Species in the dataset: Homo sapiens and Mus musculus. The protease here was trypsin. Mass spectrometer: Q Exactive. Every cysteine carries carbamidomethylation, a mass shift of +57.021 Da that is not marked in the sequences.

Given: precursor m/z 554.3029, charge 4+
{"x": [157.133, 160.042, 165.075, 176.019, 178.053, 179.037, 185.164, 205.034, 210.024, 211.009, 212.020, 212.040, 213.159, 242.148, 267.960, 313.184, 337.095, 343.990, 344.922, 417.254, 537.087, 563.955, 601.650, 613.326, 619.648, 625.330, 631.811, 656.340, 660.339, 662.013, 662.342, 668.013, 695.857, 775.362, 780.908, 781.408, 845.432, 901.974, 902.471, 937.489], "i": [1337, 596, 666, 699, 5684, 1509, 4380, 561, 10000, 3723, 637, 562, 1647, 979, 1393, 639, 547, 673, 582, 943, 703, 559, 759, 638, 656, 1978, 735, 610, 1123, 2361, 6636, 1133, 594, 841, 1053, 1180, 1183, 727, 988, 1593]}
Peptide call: VLQALEGLKMVEKDQDGGRK
Assignment confidence: near certain, 99%
Modified residues: none | Elemental formula: C94H164N28O31S | Calculated monoisotopic mass: 2213.1838 Da | Precursor error: -0.6 ppm | Bond coverage: 10 of 19 | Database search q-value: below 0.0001
Interpreted peaks: 185.164 is a2, 213.159 is b2, 313.184 is internal-LQA, 417.254 is y4, 563.955 is y15+++, 601.650 is y16+++, 625.330 is y17+++, 631.811 is y11++, 660.339 is y6, 668.013 is y18+++, 695.857 is y12++, 775.362 is y7, 780.908 is y14++, 781.408 is y14++ isotope, 845.432 is y15++, 901.974 is y16++, 902.471 is y16++ isotope, 937.489 is y17++